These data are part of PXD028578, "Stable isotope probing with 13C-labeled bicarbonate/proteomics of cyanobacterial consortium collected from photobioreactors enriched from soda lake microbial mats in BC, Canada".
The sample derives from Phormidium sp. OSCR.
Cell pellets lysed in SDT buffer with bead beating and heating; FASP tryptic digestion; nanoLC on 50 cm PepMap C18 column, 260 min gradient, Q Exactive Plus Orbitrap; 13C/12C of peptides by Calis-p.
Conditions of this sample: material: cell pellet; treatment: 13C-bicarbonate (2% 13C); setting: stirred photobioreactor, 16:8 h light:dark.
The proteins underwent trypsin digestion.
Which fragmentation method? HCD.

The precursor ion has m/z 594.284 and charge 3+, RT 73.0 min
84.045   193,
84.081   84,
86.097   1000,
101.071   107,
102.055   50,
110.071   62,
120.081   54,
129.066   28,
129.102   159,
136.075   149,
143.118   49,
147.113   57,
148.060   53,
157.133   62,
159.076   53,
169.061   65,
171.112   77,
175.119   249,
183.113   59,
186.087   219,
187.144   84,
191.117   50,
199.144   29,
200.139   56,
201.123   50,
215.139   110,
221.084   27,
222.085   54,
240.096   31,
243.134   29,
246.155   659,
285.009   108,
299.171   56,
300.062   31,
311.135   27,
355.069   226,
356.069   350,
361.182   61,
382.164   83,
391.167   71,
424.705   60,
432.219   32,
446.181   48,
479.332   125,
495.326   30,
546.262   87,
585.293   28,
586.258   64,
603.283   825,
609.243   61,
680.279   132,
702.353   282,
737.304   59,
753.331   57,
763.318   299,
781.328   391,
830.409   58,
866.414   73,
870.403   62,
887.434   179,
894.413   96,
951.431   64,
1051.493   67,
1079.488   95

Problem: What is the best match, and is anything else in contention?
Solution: REC[Carbamidomethyl]YATIGQVGNADAR, 0.99

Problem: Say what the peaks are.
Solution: {"86.097": "imm. L/I", "603.283": "y6", "246.155": "y2", "781.328": "b6", "763.318": "b6-18", "702.353": "y7", "175.119": "y1", "186.087": "GQ internal", "84.045": "imm. E-18", "887.434": "y9", "136.075": "imm. Y", "680.279": "b5", "215.139": "TI internal", "101.071": "imm. Q", "894.413": "b7", "1079.488": "b9", "546.262": "y5", "187.144": "TI-28 internal", "382.164": "b6-18^2", "171.112": "IG internal", "866.414": "a7", "391.167": "b6^2", "1051.493": "a9", "586.258": "y6-17", "951.431": "b8", "870.403": "y9-17", "361.182": "y3", "609.243": "b4", "830.409": "y8", "753.331": "a6", "299.171": "IGQ internal", "102.055": "imm. E", "143.118": "IG-28 internal", "446.181": "b3", "432.219": "y4"}

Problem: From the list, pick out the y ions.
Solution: y1, y2, y3, y4, y5, y6, y7, y8 and y9.

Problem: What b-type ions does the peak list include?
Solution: b3, b4, b5, b6, b7, b8 and b9.

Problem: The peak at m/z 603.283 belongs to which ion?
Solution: Ion: y6. m/z: 603.283. Corresponds to the last 6 residues (GNADAR), charge 1+.